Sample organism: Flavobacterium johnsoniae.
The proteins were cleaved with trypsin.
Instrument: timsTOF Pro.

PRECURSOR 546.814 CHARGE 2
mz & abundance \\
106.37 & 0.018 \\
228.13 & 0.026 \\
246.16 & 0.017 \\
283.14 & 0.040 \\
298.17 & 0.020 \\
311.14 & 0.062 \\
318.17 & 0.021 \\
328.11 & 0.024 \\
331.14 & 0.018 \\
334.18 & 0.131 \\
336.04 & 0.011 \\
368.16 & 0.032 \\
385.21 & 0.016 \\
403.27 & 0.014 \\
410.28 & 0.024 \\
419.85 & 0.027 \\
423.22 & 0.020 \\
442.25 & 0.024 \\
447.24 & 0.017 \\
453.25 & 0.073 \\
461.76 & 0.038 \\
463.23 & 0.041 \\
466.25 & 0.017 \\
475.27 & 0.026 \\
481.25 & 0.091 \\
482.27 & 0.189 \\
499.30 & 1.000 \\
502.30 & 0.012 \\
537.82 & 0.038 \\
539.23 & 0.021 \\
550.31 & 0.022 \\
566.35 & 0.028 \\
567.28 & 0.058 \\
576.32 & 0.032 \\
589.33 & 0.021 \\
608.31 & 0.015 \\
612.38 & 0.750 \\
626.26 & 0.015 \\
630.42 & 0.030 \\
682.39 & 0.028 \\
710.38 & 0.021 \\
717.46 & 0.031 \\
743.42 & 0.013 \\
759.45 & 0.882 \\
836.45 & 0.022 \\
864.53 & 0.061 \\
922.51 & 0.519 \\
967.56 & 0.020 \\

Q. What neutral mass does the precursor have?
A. Taking the proton mass 1.00728 off the m/z and then multiplying by 2 gives 1091.613 Da.

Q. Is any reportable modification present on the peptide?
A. No, nothing to report.

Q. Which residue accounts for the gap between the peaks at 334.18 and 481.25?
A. The gap amounts to 147.07; the matching residue is phenylalanine (F) at residue mass 147.07.

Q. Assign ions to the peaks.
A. 499.30 (y4), 612.38 (y5 +L), 759.45 (y6 +F), 922.51 (y7 +Y), 461.76 (y7²⁺), 334.18 (b3 +GIY), 481.25 (b4 +F), 453.25 (y7-NH3²⁺), 463.23 (b4-H2O), 576.32 (b5-H2O), 228.13 (internal NL), 283.14 (internal YF-CO), 311.14 (internal YF)

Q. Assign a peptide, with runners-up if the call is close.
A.
#1 GIYFLPNLR | 0.99

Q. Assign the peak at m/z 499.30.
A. m/z 499.30 is labelled y4, which refers to the last 4 residues (PNLR), charge 1+.

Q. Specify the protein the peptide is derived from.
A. Porin (BKM63_01895, A0A1J7BZD3), residues 293 to 301; number of other genes with the same peptide: 1.

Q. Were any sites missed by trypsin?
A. Count: 0.

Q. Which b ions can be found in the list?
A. b3 and b4.